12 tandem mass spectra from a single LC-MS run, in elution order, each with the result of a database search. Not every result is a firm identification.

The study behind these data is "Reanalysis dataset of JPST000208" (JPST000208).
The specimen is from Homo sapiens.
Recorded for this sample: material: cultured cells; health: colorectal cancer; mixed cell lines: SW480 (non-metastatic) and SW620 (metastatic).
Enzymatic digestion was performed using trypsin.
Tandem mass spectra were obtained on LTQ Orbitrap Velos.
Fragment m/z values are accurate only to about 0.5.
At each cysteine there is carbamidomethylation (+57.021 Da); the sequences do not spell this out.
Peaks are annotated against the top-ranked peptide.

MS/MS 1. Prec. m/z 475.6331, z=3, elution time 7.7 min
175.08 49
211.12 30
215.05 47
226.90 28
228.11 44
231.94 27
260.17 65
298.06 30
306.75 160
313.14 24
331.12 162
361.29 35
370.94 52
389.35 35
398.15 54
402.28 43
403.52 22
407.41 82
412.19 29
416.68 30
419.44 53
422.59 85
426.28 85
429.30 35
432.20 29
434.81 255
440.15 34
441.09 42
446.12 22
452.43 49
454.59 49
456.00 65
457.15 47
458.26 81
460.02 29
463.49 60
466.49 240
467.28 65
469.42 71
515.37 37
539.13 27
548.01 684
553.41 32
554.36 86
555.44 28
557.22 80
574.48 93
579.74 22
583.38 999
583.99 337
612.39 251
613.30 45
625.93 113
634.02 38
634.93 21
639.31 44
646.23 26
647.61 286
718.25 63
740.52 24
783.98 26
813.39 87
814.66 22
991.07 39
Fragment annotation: y1 +R = 175.08, y3 +VK = 402.28, y4 +L = 515.37, y5 +P = 612.39, y5²⁺ = 306.75, y6 +K = 740.52, y7²⁺ +K = 434.81, y9²⁺ +PE = 548.01, y10²⁺ +A = 583.38, y11²⁺ +K = 647.61, b2 +MK = 260.17, b3 +A = 331.12, b5 +PE = 557.22, b7 +KK = 813.39, b7²⁺ = 407.41, b11²⁺ = 625.93, y10-H2O²⁺ = 574.48, b3-H2O = 313.14, y5 13C = 613.30
Putative peptide: MKAPEKKPLVKR
ID confidence: very high, 99%
Formula: C64H117N19O15S
Monoisotopic mass: 1423.8697 Da
Matched intensity: 59%

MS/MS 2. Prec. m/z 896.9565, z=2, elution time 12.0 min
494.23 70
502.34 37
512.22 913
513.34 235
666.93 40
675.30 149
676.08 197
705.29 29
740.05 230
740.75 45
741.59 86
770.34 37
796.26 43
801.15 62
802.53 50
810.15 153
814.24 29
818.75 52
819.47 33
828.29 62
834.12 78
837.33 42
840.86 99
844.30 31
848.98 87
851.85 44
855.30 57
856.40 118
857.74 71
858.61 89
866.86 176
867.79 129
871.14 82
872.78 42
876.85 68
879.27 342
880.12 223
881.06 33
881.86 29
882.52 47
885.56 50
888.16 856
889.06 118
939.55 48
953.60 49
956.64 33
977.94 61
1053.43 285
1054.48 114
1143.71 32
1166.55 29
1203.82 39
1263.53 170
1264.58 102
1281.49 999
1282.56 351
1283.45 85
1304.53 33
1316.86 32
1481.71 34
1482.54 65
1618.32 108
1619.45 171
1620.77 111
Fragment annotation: y4 = 512.22, y7 +DLD = 855.30, y12²⁺ = 675.30, y13²⁺ +E = 740.05, b10 = 1053.43, b11 +L = 1166.55, b12 +D = 1281.49, b14 +SL = 1481.71, y4-H2O = 494.23, y7-H2O = 837.33, b12-H2O = 1263.53, precursor-H2O²⁺ = 888.16, y4 13C = 513.34, b10 13C = 1054.48, b12-H2O 13C = 1264.58, b12 13C = 1282.56
Putative peptide: KVSEHSGGRDLDSLHR
ID confidence: very high, 99%
Formula: C73H121N27O26
Monoisotopic mass: 1791.8976 Da
Matched intensity: 55%
Protein: Thioredoxin domain-containing protein 5 (TXNDC5, Q8NBS9)
Position in protein: 407-422

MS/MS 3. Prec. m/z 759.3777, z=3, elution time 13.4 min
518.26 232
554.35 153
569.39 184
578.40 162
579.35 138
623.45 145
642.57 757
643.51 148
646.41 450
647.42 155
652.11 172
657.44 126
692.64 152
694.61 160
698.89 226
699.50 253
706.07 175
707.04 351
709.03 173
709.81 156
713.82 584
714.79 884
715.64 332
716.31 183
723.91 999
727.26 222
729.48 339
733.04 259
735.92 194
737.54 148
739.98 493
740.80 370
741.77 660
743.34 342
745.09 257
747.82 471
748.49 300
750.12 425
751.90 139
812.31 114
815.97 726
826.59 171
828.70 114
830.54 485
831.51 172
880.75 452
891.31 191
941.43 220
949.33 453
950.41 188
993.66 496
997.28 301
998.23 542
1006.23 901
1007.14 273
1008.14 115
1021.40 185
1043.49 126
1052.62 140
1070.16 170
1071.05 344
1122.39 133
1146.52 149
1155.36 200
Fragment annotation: y4 = 518.26, y5 +Q = 646.41, y7 +AL = 830.54, y8 +Y = 993.66, y11²⁺ +CDK = 698.89, y16²⁺ = 1006.23, y17²⁺ +K = 1070.16, b9²⁺ = 578.40, b10²⁺ +K = 642.57, b11²⁺ +Y = 723.91, b13²⁺ +AL = 815.97, y5 13C = 647.42, y7 13C = 831.51
Putative peptide: HKISREECDKYALQSQQR
ID confidence: very high, 99%
Formula: C94H154N32O32S
Monoisotopic mass: 2275.1128 Da
Matched intensity: 31%
Protein: 3-ketoacyl-CoA thiolase, mitochondrial (ACAA2, P42765)
Position in protein: 172-189

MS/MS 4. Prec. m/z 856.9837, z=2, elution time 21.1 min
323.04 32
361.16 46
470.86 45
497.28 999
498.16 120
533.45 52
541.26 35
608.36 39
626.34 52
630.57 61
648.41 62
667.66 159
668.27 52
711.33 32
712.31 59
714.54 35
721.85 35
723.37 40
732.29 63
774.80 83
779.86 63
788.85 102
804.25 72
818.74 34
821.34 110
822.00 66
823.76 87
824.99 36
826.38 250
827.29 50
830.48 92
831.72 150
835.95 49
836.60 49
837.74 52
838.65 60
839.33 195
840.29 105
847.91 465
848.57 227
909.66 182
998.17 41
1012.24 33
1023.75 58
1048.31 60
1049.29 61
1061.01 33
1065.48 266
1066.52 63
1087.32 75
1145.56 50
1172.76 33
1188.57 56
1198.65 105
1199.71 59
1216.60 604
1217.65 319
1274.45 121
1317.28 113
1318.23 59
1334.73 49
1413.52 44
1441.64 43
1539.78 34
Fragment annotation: y5 = 497.28, y6 +E = 626.34, y9 +VAI = 909.66, y10 +R = 1065.48, y13 +PGD = 1334.73, y13²⁺ = 667.66, y15²⁺ +LK = 788.85, b7 = 804.25, b11 = 1216.60, b14 +PGA = 1441.64, y6-H2O = 608.36, b3-H2O = 361.16, b11-H2O = 1198.65, a11 = 1188.57, precursor-H2O²⁺ = 847.91, y5 13C = 498.16, y10 13C = 1066.52, b11 13C = 1217.65
Putative peptide: HLKPGDRVAIEPGAPR
ID confidence: very high, 99%
Formula: C75H125N25O21
Monoisotopic mass: 1711.9482 Da
Matched intensity: 54%
Protein: Sorbitol dehydrogenase (SORD, Q00796)
Position in protein: 85-100

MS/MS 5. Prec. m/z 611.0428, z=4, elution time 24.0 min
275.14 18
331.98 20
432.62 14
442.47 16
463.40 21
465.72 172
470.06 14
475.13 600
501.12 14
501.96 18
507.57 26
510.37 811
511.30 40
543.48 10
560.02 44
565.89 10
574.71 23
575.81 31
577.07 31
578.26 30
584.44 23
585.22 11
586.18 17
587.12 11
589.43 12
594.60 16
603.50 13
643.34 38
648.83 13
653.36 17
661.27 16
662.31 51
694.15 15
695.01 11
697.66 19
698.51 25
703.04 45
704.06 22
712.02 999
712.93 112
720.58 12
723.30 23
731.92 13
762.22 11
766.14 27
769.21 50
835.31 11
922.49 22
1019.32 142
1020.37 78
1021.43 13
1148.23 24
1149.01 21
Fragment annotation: y8 = 922.49, y9²⁺ +P = 510.37, y10²⁺ +V = 560.02, y18³⁺ = 723.30, b10²⁺ = 662.31, b11²⁺ +V = 712.02, b11³⁺ = 475.13, b19²⁺ = 1148.23, b5-H2O = 643.34, b11-H2O²⁺ = 703.04, y9 or y17²⁺ = 1019.32
Putative peptide: HHEQEMEKHHVPSDFNVNVK
ID confidence: high, 90%
Formula: C105H157N33O33S
Monoisotopic mass: 2440.1342 Da
Matched intensity: 72%
Protein: Keratin, type I cytoskeletal 23 (KRT23, Q9C075)
Position in protein: 209-228

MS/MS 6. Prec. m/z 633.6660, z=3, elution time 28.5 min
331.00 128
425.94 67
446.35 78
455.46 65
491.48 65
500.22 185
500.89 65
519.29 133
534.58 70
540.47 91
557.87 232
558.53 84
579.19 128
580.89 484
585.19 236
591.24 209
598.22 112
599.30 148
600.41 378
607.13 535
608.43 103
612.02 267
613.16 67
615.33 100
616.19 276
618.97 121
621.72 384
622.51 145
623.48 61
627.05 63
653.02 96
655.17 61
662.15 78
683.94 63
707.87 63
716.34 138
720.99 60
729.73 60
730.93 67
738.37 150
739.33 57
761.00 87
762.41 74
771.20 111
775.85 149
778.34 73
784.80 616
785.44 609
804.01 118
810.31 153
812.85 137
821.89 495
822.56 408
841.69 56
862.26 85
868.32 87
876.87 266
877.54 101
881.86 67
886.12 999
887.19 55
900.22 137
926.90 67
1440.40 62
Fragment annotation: y3 +PSK = 331.00, y5 +FH = 615.33, y7 +VA = 785.44, y8 +D = 900.22, y9²⁺ +H = 519.29, y12²⁺ +ESI = 683.94, y14²⁺ +FE = 821.89, y15²⁺ +K = 886.12, y15³⁺ = 591.24, b7 = 862.26, b8²⁺ +H = 500.22, b9²⁺ +D = 557.87, b10²⁺ +V = 607.13, b12²⁺ +AF = 716.34, b13²⁺ +H = 784.80, y14-H2O²⁺ = 812.85, b8-H2O²⁺ = 491.48, b13-H2O²⁺ = 775.85, b15³⁺ or y15-H2O³⁺ = 585.19, y5-NH3 or b10-H2O²⁺ = 598.22, b15²⁺ or y15-H2O²⁺ = 876.87
Putative peptide: KKFEESIHDVAFHPSK
ID confidence: very high, 99%
Formula: C87H131N23O25
Monoisotopic mass: 1897.9686 Da
Matched intensity: 51%
Protein: Striatin (STRN, O43815)
Position in protein: 749-764

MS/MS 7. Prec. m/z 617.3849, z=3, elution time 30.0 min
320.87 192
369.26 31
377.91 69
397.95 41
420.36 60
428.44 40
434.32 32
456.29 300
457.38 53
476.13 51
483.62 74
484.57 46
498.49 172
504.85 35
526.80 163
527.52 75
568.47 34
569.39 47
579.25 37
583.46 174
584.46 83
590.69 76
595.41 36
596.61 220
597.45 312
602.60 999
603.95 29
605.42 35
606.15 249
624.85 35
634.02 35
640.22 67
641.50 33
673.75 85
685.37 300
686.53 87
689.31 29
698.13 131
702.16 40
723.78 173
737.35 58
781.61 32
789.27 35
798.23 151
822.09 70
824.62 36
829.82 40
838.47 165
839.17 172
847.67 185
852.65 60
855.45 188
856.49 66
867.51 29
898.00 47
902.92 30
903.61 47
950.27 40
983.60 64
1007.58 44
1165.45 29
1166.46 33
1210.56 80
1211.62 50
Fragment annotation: y8²⁺ = 498.49, y9²⁺ +G = 526.80, y10²⁺ +L = 583.46, y15²⁺ = 824.62, b7 = 685.37, b8 +L = 798.23, b9 +G = 855.45, b9²⁺ = 428.44, b16²⁺ = 838.47, b12-H2O²⁺ = 602.60, b7 13C = 686.53, b9 13C = 856.49
Putative peptide: MAAALARLGLRPVKQVR
ID confidence: high, 85%
Formula: C81H148N28O19S
Monoisotopic mass: 1849.1196 Da
Matched intensity: 39%
Protein: Large ribosomal subunit protein mL53 (MRPL53, Q96EL3)
Position in protein: 1-17

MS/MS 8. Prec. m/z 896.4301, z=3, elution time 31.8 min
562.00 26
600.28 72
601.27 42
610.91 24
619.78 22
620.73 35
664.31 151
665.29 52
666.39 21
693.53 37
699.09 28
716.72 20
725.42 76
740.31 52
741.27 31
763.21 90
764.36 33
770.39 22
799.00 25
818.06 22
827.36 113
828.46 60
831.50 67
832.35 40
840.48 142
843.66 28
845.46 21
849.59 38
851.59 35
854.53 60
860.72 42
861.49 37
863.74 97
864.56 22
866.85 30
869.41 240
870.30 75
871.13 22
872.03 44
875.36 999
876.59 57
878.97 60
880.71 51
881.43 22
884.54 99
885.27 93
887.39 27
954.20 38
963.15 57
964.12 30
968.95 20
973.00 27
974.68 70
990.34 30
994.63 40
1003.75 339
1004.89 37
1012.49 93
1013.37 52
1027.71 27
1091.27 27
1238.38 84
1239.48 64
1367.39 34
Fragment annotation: y5 = 664.31, y6 +V = 763.21, y8 +VK = 990.34, y12²⁺ = 725.42, b7 = 887.39, b10 +HVD = 1238.38, b11 +E = 1367.39, b17²⁺ = 1012.49, b7-H2O = 869.41, b14-H2O²⁺ = 840.48, b17-H2O²⁺ or b17-NH3²⁺ = 1003.75, y5 13C = 665.29, y6 13C = 764.36, b10 13C = 1239.48
Putative peptide: HTTERDFHVDEQTTVKVPMM[+15.9949]NR
ID confidence: low, 50%
Other candidates: HTTERDFHVDEQTTVKVPM[+15.9949]MNR, low, 40%
Protein: Alpha-1-antiproteinase (SERPINA1, P34955)
Position in protein: 224-245

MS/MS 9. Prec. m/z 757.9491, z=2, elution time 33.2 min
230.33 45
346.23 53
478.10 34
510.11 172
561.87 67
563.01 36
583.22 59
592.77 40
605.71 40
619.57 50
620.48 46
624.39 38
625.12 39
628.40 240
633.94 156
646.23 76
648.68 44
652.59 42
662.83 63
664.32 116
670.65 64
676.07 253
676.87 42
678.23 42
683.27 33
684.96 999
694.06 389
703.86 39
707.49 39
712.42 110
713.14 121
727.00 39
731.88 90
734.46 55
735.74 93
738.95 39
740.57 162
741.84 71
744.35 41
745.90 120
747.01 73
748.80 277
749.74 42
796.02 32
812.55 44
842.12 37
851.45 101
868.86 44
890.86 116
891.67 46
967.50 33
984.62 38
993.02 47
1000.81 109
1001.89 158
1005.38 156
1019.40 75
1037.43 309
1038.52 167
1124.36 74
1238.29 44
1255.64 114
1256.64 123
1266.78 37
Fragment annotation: y4 = 510.11, y7 +VNK = 851.45, y8 +W = 1037.43, y9²⁺ +K = 583.22, y10 +T = 1266.78, y10²⁺ = 633.94, y11²⁺ +F = 707.49, b4 = 478.10, b5 +W = 664.32, b8 +VNK = 1005.38, b10 +HL = 1255.64, b10²⁺ = 628.40, b11²⁺ +I = 684.96, b5-H2O = 646.23, b9-H2O = 1124.36, precursor-H2O²⁺ = 748.80, y8 13C = 1038.52
Putative peptide: TFTKWVNKHLIK
ID confidence: very high, 99%
Formula: C73H115N19O16
Monoisotopic mass: 1513.8769 Da
Matched intensity: 47%
Protein: Plectin (PLEC, Q15149)
Position in protein: 184-195

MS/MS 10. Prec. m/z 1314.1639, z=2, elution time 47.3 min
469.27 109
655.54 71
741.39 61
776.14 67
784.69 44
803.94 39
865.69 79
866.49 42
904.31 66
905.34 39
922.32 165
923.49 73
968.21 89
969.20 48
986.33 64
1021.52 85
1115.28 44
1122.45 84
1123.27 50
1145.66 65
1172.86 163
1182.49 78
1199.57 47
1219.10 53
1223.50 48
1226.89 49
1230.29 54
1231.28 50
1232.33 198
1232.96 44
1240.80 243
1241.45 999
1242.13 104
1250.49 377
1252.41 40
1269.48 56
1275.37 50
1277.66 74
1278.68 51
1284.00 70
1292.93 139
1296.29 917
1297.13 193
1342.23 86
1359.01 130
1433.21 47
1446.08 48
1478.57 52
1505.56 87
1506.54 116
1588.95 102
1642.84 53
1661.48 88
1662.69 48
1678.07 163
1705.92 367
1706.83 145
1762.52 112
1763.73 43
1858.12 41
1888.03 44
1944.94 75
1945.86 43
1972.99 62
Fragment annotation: y5 = 469.27, y7 +GE = 655.54, y10 +GPL = 922.32, y11 +V = 1021.52, y12 +T = 1122.45, y13 +F = 1269.48, b6 = 741.39, b9 +TGS = 986.33, b13 = 1505.56, b15 +TV = 1705.92, b18 +GPL = 1972.99, b23²⁺ = 1172.86, b24²⁺ +H = 1241.45, y10-H2O = 904.31, b9-H2O = 968.21, a18 = 1944.94, y10 13C = 923.49, b9-H2O 13C = 969.20, y12 13C = 1123.27, b15 13C = 1706.83
Putative peptide: YRGQHVTGSPFQFTVGPLGEGGAHK
ID confidence: very high, 99%
Formula: C118H175N35O34
Monoisotopic mass: 2626.3041 Da
Matched intensity: 39%
Protein: Filamin-B (FLNB, O75369)
Position in protein: 2171-2195

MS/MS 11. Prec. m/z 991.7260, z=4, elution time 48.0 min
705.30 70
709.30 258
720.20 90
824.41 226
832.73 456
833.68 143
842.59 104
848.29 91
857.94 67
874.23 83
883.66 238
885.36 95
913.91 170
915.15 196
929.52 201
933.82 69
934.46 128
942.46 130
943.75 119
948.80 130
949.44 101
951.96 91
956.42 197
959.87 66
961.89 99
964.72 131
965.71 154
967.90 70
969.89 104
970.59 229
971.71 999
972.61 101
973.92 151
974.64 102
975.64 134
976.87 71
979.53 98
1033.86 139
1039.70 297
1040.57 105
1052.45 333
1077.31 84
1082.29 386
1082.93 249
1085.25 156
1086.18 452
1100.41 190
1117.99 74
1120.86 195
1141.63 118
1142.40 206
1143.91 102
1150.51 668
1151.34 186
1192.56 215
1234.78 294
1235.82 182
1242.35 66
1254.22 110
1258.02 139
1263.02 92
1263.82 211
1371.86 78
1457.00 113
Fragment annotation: y6 = 720.20, y7 +Q = 848.29, y9 +GF = 1052.45, y15²⁺ = 832.73, y29³⁺ = 1086.18, b6 = 709.30, b17²⁺ = 942.46, b19²⁺ +WE = 1100.41, b20²⁺ +T = 1150.51, b24²⁺ = 1371.86, b26²⁺ +GL = 1457.00, b26³⁺ = 971.71, b29³⁺ +GFQ = 1082.29
Putative peptide: LKHSQDPGTHVVSHFVNWETPQGCGLGFQNSEQSR
ID confidence: high, 90%
Formula: C171H255N53O55S
Monoisotopic mass: 3962.8507 Da
Matched intensity: 37%
Protein: Nucleolar protein 11 (NOL11, Q9H8H0)
Position in protein: 345-379

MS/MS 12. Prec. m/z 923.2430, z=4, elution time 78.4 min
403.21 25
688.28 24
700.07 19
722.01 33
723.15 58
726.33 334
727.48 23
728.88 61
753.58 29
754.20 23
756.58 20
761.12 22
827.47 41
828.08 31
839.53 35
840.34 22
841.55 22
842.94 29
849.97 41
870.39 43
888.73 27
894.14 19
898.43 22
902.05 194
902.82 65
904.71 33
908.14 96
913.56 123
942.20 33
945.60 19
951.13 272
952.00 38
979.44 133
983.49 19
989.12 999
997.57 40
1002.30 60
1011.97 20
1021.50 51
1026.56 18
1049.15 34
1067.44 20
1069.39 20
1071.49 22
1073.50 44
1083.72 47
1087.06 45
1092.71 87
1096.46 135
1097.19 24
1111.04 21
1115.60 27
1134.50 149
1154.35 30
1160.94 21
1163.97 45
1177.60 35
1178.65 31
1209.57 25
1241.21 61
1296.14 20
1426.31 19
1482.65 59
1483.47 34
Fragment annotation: y3 +LDR = 403.21, y6 +PLL = 726.33, y7 +L = 839.53, y10 +QEL = 1209.57, y17²⁺ = 979.44, y20²⁺ +HVL = 1154.35, b20²⁺ = 1049.15, b21²⁺ +S = 1092.71, b24²⁺ +PAE = 1241.21, b26³⁺ +QE = 913.56, b28³⁺ +LL = 989.12, b32³⁺ = 1134.50, b10-NH3 = 997.57, y16²⁺ or b27³⁺ = 951.13, y6 13C = 727.48, y7 13C = 840.34
Putative peptide: VGIGRPAHPEAVQAHVLGCFSPAEQELLPLLLDR
ID confidence: high, 90%
Formula: C165H265N47O47S
Monoisotopic mass: 3688.9512 Da
Matched intensity: 56%
Protein: Peptidyl-tRNA hydrolase (PTRH1, Q86Y79)
Position in protein: 161-194